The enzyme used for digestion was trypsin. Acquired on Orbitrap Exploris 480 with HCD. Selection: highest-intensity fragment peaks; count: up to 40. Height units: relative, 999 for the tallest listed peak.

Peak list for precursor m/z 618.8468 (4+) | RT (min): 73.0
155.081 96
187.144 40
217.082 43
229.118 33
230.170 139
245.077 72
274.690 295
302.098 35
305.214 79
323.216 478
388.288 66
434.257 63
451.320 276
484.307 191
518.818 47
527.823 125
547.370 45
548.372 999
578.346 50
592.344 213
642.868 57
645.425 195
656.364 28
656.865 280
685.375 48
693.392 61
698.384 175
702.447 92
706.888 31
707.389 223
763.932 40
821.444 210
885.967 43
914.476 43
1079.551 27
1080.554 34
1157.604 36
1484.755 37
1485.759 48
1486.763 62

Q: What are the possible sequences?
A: (tmtpro)-ETK(tmtpro)SEETLDEGPPK(tmtpro) (near certain, 99%)

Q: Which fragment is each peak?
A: 155.08 -> internal-GP, 217.08 -> internal-SE, 229.12 -> internal-LD, 245.08 -> internal-DE, 274.69 -> y2++, 302.10 -> internal-DEG, 305.21 -> whole tag, 323.22 -> y3++, 434.26 -> b1, 451.32 -> y1, 484.31 -> b3++, 518.82 -> b4-H2O++, 527.82 -> b4++, 548.37 -> y2, 592.34 -> b5++, 645.43 -> y3, 656.87 -> b6++, 698.38 -> b7-H2O++, 702.45 -> y4, 707.39 -> b7++, 763.93 -> b8++, 821.44 -> b9++, 885.97 -> b10++, 914.48 -> b11++